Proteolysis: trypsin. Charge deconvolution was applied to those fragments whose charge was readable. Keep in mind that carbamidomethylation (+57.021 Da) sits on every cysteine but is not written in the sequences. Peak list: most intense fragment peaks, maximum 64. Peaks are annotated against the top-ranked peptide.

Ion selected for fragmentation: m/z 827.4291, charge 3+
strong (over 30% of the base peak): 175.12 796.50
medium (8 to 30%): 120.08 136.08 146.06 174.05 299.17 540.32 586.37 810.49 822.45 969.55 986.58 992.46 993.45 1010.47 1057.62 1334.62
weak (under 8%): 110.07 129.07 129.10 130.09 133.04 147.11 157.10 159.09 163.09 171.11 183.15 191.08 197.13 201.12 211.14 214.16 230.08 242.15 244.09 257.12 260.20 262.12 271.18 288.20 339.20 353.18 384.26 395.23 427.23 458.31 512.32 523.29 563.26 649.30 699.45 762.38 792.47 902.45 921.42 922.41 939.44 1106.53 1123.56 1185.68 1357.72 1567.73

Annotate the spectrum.
y1 (175.12), y2 (288.20), y4 (458.31), y5 (586.37), y6 (699.45), y7 (796.50), y8 (986.58), y9 (1057.62), y11 (1185.68), y13 (1357.72), b2 (242.15), b8 (939.44), b9 (1010.47), b10 (1123.56), y2-17 (271.18), y3-17 (384.26), y8-17 (969.55), b3-18 (353.18), b6-17 (649.30), b7-17 (762.38), b8-18 (921.42), b8-17 (922.41), b9-18 (992.46), b9-17 (993.45), b10-17 (1106.53), b13-18 (1334.62), a2 (214.16), GA internal (129.07), LG internal (171.11), PI-28 internal (183.15), PI internal (211.14), GDG internal (230.08), DGA internal (244.09), AW[+3.9949] internal (262.12), IQG internal (299.17), PIQ internal (339.20), immonium H (110.07), immonium C(cam) (133.04), immonium W (159.09)

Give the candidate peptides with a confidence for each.
QIEGHTICALGDGAAW[+3.9949]PIQGLIR [90%]

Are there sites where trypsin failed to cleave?
Missed cleavages: none.

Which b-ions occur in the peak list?
b2, b8, b9 and b10.

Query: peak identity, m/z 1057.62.
mz=1057.62; ion=y9; description=the last 9 residues (AWPIQGLIR), charge 1+

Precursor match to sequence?
The computed m/z is 827.4287; the error is therefore +0.5 ppm.